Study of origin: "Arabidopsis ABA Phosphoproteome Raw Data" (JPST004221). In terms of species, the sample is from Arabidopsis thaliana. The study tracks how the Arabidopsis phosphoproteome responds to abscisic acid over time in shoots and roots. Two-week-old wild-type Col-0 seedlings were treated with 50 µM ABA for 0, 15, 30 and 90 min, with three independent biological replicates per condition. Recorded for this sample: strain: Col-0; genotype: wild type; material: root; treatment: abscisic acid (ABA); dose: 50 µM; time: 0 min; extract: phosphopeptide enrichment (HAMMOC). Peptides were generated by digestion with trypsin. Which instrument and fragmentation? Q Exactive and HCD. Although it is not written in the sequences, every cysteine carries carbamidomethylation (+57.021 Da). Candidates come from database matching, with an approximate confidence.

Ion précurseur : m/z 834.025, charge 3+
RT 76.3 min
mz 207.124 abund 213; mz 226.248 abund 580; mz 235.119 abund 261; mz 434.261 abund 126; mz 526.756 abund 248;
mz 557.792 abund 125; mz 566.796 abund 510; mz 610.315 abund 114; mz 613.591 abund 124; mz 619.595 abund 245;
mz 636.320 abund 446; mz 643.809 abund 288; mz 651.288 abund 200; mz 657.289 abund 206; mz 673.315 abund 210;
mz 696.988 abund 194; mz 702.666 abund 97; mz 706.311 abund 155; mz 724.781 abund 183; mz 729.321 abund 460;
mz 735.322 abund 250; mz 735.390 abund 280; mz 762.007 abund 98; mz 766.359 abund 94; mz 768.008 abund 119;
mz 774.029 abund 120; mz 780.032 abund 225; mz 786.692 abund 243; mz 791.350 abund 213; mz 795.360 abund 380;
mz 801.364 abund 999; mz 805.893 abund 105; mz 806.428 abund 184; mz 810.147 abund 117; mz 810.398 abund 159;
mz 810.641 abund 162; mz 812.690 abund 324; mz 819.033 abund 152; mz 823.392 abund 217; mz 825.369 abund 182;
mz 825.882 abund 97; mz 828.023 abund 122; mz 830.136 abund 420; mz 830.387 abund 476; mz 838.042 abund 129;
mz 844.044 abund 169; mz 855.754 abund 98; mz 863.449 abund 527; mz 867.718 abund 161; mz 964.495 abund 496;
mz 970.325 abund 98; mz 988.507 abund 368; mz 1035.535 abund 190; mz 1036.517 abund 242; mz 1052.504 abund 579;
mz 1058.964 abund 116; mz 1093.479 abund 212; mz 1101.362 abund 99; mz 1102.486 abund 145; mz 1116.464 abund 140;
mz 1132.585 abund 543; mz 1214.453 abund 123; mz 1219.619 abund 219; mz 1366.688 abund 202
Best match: [Gln->pyro-Glu]-QTTS[Phospho]MDKDMIPHPTSGSTLSM[Oxidation]R (0.35); [Gln->pyro-Glu]-QT[Phospho]TSMDKDMIPHPTSGSTLSM[Oxidation]R (0.15); [Gln->pyro-Glu]-QTT[Phospho]SMDKDMIPHPTSGSTLSM[Oxidation]R (0.10); something unlisted (0.40)
Too few site-determining ions to place the modification firmly.
Precursor neutral mass: 2499.053 Da
Assigned peaks for the leading candidate: 1052.50: y10 | 526.76: y10²⁺ | 643.81: y12²⁺ | 823.39: y15²⁺ | 970.33: b8 | 1101.36: b9 | 1214.45: b10 | 724.78: b12²⁺ | 988.51: y10-CH4SO | 1116.46: b10-H3PO4 | 801.36: precursor-H3PO4³⁺ | 812.69: precursor-CH4SO³⁺ | 828.02: precursor-H2O³⁺